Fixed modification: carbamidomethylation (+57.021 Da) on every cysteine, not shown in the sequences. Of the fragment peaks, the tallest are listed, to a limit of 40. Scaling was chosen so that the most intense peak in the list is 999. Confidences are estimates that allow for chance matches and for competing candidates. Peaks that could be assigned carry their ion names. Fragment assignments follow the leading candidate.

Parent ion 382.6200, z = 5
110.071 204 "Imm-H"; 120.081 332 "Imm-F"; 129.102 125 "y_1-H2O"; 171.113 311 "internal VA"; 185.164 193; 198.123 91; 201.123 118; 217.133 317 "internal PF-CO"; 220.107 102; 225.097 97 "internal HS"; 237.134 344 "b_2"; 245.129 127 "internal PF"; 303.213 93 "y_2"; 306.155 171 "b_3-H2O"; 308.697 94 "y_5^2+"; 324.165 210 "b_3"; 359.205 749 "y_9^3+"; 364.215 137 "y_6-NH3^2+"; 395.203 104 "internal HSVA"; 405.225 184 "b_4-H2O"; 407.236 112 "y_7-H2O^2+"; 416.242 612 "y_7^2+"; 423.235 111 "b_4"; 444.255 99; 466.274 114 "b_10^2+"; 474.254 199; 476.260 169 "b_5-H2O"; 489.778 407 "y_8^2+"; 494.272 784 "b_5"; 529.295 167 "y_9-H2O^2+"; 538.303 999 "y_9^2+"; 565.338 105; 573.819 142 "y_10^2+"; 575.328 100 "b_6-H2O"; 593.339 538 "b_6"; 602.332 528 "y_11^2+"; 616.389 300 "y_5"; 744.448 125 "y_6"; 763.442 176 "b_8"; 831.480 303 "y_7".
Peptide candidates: {"VHSVAVIGAPFSQGQKRK": 0.99}
Precursor error: -3.0 ppm
Organism: Homo sapiens

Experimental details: The sample comes from Homo sapiens. Fragmented by HCD.